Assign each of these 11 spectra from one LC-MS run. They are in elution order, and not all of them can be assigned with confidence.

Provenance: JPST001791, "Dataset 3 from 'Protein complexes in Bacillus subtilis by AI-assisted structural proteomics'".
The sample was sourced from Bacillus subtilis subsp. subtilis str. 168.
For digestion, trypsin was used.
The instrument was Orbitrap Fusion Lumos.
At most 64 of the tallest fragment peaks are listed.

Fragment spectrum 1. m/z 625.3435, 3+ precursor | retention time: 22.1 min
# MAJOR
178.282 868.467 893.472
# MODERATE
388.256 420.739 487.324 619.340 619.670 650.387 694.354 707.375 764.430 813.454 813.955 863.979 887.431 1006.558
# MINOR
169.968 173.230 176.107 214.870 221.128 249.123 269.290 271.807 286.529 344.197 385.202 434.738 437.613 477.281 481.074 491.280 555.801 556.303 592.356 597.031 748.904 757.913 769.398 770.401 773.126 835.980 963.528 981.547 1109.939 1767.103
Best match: FTLVHNGVIENYVQLK (99%)
Monoisotopic mass: 1873.0098 Da; Precursor mass error: -0.6 ppm; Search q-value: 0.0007; From protein: Glutamine--fructose-6-phosphate aminotransferase [isomerizing] (glmS, P0CI73); Location: 94-109; Organism: Bacillus subtilis; Precursor neutral mass: 1873.009 Da
Fragment assignments:
388.256 y3
487.324 y4
650.387 y5
764.430 y6
893.472 y7
1006.558 y8
707.375 y12++
813.454 y14++
863.979 y15++
249.123 b2
769.398 b7
385.202 b7++
868.467 b8
434.738 b8++
981.547 b9
491.280 b9++
555.801 b10++
694.354 b12++
344.197 b3-H2O
221.128 a2
619.340 prec-H2O+++
619.670 prec-NH3+++
556.303 b10++ 13C
813.955 y14++ 13C

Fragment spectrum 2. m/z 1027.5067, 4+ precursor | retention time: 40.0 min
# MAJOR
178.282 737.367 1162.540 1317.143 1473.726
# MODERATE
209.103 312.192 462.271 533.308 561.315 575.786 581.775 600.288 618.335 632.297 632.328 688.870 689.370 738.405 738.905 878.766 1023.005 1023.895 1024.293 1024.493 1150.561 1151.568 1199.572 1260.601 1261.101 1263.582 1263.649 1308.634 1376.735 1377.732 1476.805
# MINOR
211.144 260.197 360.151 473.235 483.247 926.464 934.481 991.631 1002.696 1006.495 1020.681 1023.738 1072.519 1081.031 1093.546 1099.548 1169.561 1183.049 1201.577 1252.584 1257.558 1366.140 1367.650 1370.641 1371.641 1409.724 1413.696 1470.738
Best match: none found
Precursor neutral mass: 4105.998 Da
Seems to contain ions of: HAPAAIGPYSQGIIVNNM(+15.99)FYSSGQIPLTPSGEM(+15.99)VNGDIK, 4+, precursor 1027.26. Ions: b2 209.103, y2 260.197, b6 561.315, b7 618.335, b11 1093.546, b12 1150.561, y11 1162.540, y12 1263.582, b13 1263.649, b14 1376.735, y14 1473.726

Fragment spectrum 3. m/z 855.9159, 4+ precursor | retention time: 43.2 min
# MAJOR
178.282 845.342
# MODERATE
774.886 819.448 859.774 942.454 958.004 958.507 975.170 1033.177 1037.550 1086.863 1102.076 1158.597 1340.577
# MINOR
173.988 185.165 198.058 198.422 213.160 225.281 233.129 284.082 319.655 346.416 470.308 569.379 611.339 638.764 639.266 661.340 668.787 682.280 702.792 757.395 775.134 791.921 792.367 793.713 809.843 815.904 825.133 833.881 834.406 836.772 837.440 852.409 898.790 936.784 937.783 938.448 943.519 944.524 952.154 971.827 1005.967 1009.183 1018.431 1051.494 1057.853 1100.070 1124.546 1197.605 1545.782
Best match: HNTVDDYPYGGGAGMVLKPQPVFDAVEDLTSK (90%)
Monoisotopic mass: 3419.6344 Da; Precursor mass error: +0.0 ppm; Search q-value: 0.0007; From protein: tRNA (guanine-N(1)-)-methyltransferase (trmD, O31741); Location: 46-77; Organism: Bacillus subtilis; Precursor neutral mass: 3419.634 Da
Fragment assignments:
1124.546 y10
1545.782 y14
837.440 y15++
943.519 y17++
1037.550 y19++
1158.597 y23++
682.280 b6
845.342 b7
638.764 b12++
702.792 b14++
938.448 b18++
639.266 b12++ 13C

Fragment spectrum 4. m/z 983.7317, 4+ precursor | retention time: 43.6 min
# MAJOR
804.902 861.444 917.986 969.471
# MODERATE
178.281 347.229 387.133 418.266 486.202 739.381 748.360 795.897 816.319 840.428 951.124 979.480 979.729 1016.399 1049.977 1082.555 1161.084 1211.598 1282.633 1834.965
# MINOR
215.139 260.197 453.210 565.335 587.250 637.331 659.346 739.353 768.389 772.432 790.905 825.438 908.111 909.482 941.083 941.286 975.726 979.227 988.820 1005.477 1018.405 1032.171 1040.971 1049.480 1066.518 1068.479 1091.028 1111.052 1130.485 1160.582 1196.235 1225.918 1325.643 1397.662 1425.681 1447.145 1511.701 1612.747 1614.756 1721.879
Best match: SVHELAGTLDRNDSIILPC[+71.0371]DVTNDAEIETC[+71.0371]FASIK (90%)
From protein: Enoyl-[acyl-carrier-protein] reductase [NADH] FabI (fabI, P54616); Location: 48-82; Organism: Bacillus subtilis; Precursor neutral mass: 3930.898 Da
Fragment assignments:
260.197 y2
347.229 y3
418.266 y4
565.335 y5
739.381 y6
840.428 y7
969.471 y8
1082.555 y9
1211.598 y10
1282.633 y11
1397.662 y12
1511.701 y13
1612.747 y14
1049.480 y18++
453.210 b4
637.331 b6
748.360 b14++
804.902 b15++
1721.879 b16
861.444 b16++
1834.965 b17
917.986 b17++
1111.052 b20++
1160.582 b21++
1325.643 b24++
1425.681 b26++
1040.971 y18-NH3++
739.353 b14-H2O++
795.897 b15-H2O++
979.227 prec-H2O++++
979.480 prec-NH3++++
215.139 int(TL)
387.133 int(PC[+71.0371]D)
486.202 int(PC[+71.0371]DV)
587.250 int(PC[+71.0371]DVT)
979.729 prec-NH3++++ 13C
1049.977 y18++ 13C
1161.084 b21++ 13C

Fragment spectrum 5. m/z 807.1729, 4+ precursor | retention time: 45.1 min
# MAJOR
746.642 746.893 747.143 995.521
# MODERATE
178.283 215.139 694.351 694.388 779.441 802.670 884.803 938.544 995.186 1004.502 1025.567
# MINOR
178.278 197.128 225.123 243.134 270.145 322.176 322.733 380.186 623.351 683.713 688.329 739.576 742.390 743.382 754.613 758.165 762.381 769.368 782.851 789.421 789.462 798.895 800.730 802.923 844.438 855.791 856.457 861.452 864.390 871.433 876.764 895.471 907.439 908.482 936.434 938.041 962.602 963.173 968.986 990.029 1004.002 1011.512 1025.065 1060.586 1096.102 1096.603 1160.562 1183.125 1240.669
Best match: no confident match
Precursor neutral mass: 3224.662 Da

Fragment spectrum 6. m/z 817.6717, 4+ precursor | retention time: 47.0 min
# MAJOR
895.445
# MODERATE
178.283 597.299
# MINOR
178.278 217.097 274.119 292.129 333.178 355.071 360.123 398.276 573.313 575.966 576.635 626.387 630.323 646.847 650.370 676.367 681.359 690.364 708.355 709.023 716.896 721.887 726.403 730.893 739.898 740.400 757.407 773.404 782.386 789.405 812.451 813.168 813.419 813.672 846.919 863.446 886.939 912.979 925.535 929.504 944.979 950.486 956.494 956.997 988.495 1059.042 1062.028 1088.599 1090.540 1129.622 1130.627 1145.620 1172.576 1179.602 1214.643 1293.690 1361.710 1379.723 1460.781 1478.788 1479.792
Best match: KVGLIDADIYGFSVPDMM(+15.99)GITVRPTIEGEK (55%); or KVGLIDADIYGFSVPDM(+15.99)MGITVRPTIEGEK (45%)
Too few site-determining ions to place the modification firmly.
From protein: Iron-sulfur cluster carrier protein (salA, P50863); Location: 137-166; Organism: Bacillus subtilis; Precursor neutral mass: 3266.658 Da
Fragment assignments (best match):
333.178 y3
773.404 y7
929.504 y8
1129.622 y10
650.370 y12++
789.405 y14++
846.919 y15++
895.445 y16++
597.299 y16+++
944.979 y17++
630.323 y17+++
988.495 y18++
1062.028 y19++
708.355 y19+++
1090.540 y20++
398.276 b4
626.387 b6
812.451 b8
925.535 b9
1088.599 b10
1145.620 b11
573.313 b11++
646.847 b12++
1379.723 b13
690.364 b13++
1478.788 b14
739.898 b14++
757.407 y14-CH4SO++
863.446 y16-CH4SO++
886.939 y16-NH3++
912.979 y17-CH4SO++
956.494 y18-CH4SO++
1361.710 b13-H2O
681.359 b13-H2O++
1460.781 b14-H2O
730.893 b14-H2O++
813.168 prec-H2O++++
813.419 prec-NH3++++
274.119 int(GFS-H2O)
292.129 int(GFS)
740.400 b14++ 13C
813.672 prec-NH3++++ 13C
956.997 y18-CH4SO++ 13C
1130.627 y10 13C
1479.792 b14 13C

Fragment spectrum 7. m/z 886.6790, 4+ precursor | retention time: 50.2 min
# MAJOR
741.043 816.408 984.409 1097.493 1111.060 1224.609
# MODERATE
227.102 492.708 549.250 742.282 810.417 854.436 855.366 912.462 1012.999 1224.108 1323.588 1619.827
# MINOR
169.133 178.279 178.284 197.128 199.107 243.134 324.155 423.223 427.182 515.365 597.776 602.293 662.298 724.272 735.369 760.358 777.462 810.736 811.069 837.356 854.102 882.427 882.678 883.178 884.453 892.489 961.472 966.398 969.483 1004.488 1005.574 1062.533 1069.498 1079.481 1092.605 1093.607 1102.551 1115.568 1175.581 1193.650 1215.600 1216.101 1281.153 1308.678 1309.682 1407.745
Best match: EHTAC[+71.0371]EIELPEPVSNGFPDVDTSIDFDVLRK (90%)
From protein: 2-oxoglutarate dehydrogenase E1 component (odhA, P23129); Location: 530-560; Organism: Bacillus subtilis; Precursor neutral mass: 3542.687 Da
Fragment assignments:
515.365 y4
777.462 y6
892.489 y7
1005.574 y8
1092.605 y9
1193.650 y10
1308.678 y11
1407.745 y12
1619.827 y14
810.417 y14++
912.462 y16++
969.483 y17++
1012.999 y18++
1062.533 y19++
1111.060 y20++
741.043 y20+++
1175.581 y21++
1224.108 y22++
816.408 y22+++
854.102 y23+++
742.282 b6
855.366 b7
984.409 b8
492.708 b8++
1097.493 b9
549.250 b9++
597.776 b10++
1323.588 b11
662.298 b11++
760.358 b13++
1004.488 y18-NH3++
1102.551 y20-NH3++
1215.600 y22-NH3++
724.272 b6-H2O
837.356 b7-H2O
966.398 b8-H2O
1079.481 b9-H2O
1069.498 a9
882.427 prec-NH3++++
169.133 int(PV-CO)
197.128 int(PV)
199.107 int(PE-CO)
227.102 int(PE)
243.134 int(EI)
324.155 int(PEP)
423.223 int(PEPV)
427.182 int(PDVD)
602.293 int(PVSNGF)
854.436 y23+++ 13C
882.678 prec-NH3++++ 13C
1093.607 y9 13C
1216.101 y22-NH3++ 13C
1224.609 y22++ 13C
1309.682 y11 13C

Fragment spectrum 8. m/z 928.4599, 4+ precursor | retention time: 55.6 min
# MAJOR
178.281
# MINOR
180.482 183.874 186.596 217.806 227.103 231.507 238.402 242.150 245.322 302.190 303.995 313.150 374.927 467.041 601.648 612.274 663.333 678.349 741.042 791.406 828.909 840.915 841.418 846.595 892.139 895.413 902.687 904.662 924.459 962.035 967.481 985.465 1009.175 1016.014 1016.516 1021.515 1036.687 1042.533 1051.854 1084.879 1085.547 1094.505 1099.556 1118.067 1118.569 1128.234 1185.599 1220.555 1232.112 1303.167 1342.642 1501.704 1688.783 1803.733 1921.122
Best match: no confident match
Precursor neutral mass: 3709.810 Da

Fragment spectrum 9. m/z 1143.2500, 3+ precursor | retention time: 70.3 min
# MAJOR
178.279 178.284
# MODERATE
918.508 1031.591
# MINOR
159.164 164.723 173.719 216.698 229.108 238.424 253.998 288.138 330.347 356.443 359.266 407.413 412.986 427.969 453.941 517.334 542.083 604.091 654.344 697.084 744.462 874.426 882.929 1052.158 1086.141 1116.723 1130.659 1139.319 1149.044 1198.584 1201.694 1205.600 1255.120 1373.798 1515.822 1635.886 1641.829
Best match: unassigned
Precursor neutral mass: 3426.728 Da

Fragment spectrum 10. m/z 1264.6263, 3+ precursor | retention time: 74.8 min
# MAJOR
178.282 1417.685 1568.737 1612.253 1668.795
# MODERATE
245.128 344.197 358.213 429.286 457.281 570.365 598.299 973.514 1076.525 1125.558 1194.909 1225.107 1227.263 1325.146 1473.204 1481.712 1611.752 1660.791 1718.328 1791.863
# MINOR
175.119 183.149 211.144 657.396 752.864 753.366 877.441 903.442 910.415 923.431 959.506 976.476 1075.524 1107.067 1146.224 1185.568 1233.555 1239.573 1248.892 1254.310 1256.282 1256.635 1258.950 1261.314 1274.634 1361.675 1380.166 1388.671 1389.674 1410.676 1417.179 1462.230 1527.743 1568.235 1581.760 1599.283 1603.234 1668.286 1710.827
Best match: IPFVISC[+71.0371]QGQEAAQVGAAFALDREMDYVLPYYR (90%)
From protein: 2-oxoisovalerate dehydrogenase subunit alpha (bfmBAA, P37940); Location: 42-74; Organism: Bacillus subtilis; Precursor neutral mass: 3790.857 Da
Fragment assignments:
175.119 y1
598.299 y4
973.514 y7
752.864 y11++
1075.524 y18++
1388.671 y24++
1417.179 y25++
1568.235 y27++
1611.752 y28++
1668.286 y29++
211.144 b2
358.213 b3
457.281 b4
570.365 b5
657.396 b6
959.506 b8
1380.166 y24-NH3++
1603.234 y28-NH3++
183.149 a2
429.286 a4
1258.950 prec-NH3+++
344.197 int(PFV)
753.366 y11++ 13C

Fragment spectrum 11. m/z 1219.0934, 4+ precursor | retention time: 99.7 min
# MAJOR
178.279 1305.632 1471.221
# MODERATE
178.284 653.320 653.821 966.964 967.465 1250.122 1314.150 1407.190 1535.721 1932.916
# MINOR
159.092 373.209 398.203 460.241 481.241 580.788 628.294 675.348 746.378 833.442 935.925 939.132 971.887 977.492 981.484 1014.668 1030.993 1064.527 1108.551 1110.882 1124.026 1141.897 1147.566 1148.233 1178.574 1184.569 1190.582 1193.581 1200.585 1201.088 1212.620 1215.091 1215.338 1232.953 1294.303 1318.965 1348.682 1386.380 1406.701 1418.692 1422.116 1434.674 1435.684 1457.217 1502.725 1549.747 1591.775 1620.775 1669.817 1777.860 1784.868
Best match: unassigned
Precursor neutral mass: 4872.344 Da